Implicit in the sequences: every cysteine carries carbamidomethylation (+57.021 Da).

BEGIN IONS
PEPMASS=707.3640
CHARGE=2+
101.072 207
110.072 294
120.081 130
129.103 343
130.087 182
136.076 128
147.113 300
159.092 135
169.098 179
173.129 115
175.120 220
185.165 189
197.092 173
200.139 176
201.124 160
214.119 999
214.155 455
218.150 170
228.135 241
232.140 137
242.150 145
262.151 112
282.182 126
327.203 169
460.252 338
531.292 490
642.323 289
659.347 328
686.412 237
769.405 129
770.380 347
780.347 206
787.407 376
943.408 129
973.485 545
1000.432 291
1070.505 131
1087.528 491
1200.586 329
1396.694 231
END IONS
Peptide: VNLNWQQAGGQAK - secure
Formula: C61H96N20O19
Mass error: -1.8 ppm
Bonds covered: 9 of 12
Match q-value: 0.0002
Neutral mass: 1412.713 Da
Residues whose order the peaks leave open: V1-N2, G9-Q11
Matched peaks:
  214.119 b2
  973.485 y9
  1087.528 y10
  531.292 y6
  787.407 y8
  770.380 y8-17
  129.103 y1-18
  460.252 y5
  659.347 y7
  147.113 y1
  642.323 y7-17
  228.135 internal NL
  101.072 imm(Q)
  130.087 y1-17
  200.139 y2-18
  197.092 b2-17
  218.150 y2
  327.203 b3
  201.124 y2-17
  159.092 imm(W)
  1070.505 y10-17

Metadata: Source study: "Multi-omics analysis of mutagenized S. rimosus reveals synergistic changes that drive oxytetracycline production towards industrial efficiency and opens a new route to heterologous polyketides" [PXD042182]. Sample from Streptomyces rimosus subsp. rimosus. Experimental condition: material: cells. For digestion, trypsin was used. Data were collected on Q Exactive HF. Peaks come from MaxQuant's processed lists, in which most multiply charged fragments are given as 1+.